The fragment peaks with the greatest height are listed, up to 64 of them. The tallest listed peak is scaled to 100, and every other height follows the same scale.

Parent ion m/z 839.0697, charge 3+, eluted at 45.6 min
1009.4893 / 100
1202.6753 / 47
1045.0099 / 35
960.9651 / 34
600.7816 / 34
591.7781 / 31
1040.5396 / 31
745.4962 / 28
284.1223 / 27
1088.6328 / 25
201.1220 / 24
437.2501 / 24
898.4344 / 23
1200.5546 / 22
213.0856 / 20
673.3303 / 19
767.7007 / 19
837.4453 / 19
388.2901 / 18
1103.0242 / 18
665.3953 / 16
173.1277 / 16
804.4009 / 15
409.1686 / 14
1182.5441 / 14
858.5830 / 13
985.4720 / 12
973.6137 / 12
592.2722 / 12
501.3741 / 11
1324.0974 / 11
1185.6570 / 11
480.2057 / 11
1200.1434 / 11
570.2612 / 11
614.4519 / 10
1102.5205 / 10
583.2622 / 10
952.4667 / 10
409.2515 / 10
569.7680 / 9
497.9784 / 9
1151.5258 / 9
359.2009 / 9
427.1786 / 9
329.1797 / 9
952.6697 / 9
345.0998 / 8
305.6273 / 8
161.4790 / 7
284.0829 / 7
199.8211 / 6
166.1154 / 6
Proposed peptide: [Acetyl]-ATPDAPPTDRIEEQDGDITYIR, 90%
Mass error: -0.1 ppm | Explained intensity: 36% | Bond coverage: 9 of 21 | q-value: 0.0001 | Protein match: Carbon starvation protein CstA (cstA, I7FIQ9) | Protein positions: 2-23 | Observed mass: 2514.187 Da
Peak annotations:
1009.4893 / 100 [y17^2]
1202.6753 / 47 [unknown]
1045.0099 / 35 [y18^2]
960.9651 / 34 [y16^2]
600.7816 / 34 [unknown]
591.7781 / 31 [unknown]
1040.5396 / 31 [unknown]
745.4962 / 28 [unknown]
284.1223 / 27 [int. PDA]
1088.6328 / 25 [unknown]
201.1220 / 24 [unknown]
437.2501 / 24 [unknown]
898.4344 / 23 [unknown]
1200.5546 / 22 [unknown]
213.0856 / 20 [unknown]
673.3303 / 19 [unknown]
767.7007 / 19 [y20^3]
837.4453 / 19 [y7]
388.2901 / 18 [unknown]
1103.0242 / 18 [y19^2 M+1]
665.3953 / 16 [y5]
173.1277 / 16 [unknown]
804.4009 / 15 [y13^2]
409.1686 / 14 [b4-18]
1182.5441 / 14 [unknown]
858.5830 / 13 [unknown]
985.4720 / 12 [unknown]
973.6137 / 12 [unknown]
592.2722 / 12 [unknown]
501.3741 / 11 [unknown]
1324.0974 / 11 [unknown]
1185.6570 / 11 [unknown]
480.2057 / 11 [b5-18]
1200.1434 / 11 [unknown]
570.2612 / 11 [unknown]
614.4519 / 10 [unknown]
1102.5205 / 10 [y19^2]
583.2622 / 10 [unknown]
952.4667 / 10 [y8]
409.2515 / 10 [unknown]
569.7680 / 9 [unknown]
497.9784 / 9 [unknown]
1151.5258 / 9 [unknown]
359.2009 / 9 [unknown]
427.1786 / 9 [b4]
329.1797 / 9 [unknown]
952.6697 / 9 [unknown]
345.0998 / 8 [unknown]
305.6273 / 8 [unknown]
161.4790 / 7 [unknown]
284.0829 / 7 [unknown]
199.8211 / 6 [unknown]
166.1154 / 6 [unknown]
Likely interfering peptide: SIVHPSYNSNTLNNDIMLIKLK, charge 3, m/z 838.78; its peaks: b2 (201.1220), y3 (388.2901), b4 (437.2501), y4 (501.3741), y6 (745.4962), y7 (858.5830), b8 (898.4344), b9 (985.4720), b11 (1200.5546)

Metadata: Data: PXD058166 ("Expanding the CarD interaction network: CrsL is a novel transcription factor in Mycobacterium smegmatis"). The sample was prepared from Mycolicibacterium smegmatis. Sample conditions: material: cells; genotype: ApeB-FLAG; treatment: anhydrotetracycline induction; dose: 10 ng/mL anhydrotetracycline; time: stationary phase (24 h); medium: Middlebrook 7H9 with 0.2% glycerol and 0.05% Tween 80; extract: anti-FLAG immunoprecipitation eluate. Digestion enzyme: trypsin. How were the spectra acquired? On Orbitrap Fusion Lumos, using HCD.